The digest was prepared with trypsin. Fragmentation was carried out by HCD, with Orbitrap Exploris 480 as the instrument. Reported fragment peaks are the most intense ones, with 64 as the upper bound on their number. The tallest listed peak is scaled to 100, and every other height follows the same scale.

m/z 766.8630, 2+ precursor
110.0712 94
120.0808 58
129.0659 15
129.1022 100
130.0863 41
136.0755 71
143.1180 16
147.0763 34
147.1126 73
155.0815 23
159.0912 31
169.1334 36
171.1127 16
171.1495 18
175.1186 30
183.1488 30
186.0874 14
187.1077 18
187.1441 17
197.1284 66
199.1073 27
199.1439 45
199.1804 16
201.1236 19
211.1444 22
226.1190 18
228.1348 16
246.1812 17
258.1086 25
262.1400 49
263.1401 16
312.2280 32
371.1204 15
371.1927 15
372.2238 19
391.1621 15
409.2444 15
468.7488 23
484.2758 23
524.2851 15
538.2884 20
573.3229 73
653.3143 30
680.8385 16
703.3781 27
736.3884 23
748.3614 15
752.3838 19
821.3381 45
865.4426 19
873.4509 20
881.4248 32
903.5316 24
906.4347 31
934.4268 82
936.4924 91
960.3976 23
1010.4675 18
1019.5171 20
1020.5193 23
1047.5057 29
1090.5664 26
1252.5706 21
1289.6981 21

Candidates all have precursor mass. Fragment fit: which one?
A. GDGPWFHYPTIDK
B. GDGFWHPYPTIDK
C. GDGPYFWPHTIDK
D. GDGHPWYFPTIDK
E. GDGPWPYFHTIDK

GDGPWFHYPTIDK, option A. Matched b and y ions stand at 8 for A, 6 for B, 3 for C, 5 for D and 4 for E.

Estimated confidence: 0.99
Ions assigned:
immonium H: 110.07
immonium F: 120.08
y1-H2O: 129.10
y1-NH3: 130.09
immonium Y: 136.08
y1: 147.11
immonium W: 159.09
y2: 262.14
y5: 573.32
y11²⁺: 680.84
y6: 736.39
y7: 873.45
b8: 960.40
y8: 1020.52